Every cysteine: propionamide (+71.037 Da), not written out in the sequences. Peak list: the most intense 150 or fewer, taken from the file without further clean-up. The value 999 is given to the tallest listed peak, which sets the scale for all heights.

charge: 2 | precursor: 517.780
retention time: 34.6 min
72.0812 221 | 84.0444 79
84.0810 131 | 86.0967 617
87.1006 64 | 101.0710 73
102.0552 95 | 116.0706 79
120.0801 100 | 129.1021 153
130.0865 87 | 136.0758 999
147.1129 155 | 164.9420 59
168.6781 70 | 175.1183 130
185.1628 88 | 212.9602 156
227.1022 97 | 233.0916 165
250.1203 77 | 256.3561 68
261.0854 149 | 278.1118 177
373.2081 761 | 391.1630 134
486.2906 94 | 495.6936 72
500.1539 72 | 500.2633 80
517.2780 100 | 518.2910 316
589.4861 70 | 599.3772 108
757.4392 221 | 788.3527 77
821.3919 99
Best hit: YNSALLPEK (firm)
Elemental formula: C47H75N11O15
Matched intensity: 65%
Bond coverage: 5 of 8
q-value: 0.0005
Neutral mass: 1033.545 Da
Order not shown by the fragments: Y1-N2, S3-A4, P7-E8
Annotated peaks:
84.0444	Imm-E-H2O
84.0810	Imm-K-NH3
86.0967	Imm-L/I
87.1006	Imm-L/I M+1
102.0552	Imm-E
129.1021	y1-H2O
130.0865	y1-NH3
136.0758	Imm-Y
147.1129	y1
227.1022	PE internal
250.1203	a2
261.0854	b2-NH3
278.1118	b2
373.2081	y3
486.2906	y4
599.3772	y5
757.4392	y7

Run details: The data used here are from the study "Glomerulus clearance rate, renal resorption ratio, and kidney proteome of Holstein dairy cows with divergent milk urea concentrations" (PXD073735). The sample under study is from Bos taurus. Conditions of this sample: strain: German Holstein; material: kidney cortex and medulla; medium: total mixed ration, 15% crude protein. Digestion of the proteins employed trypsin. Acquisition was done on Q Exactive HF.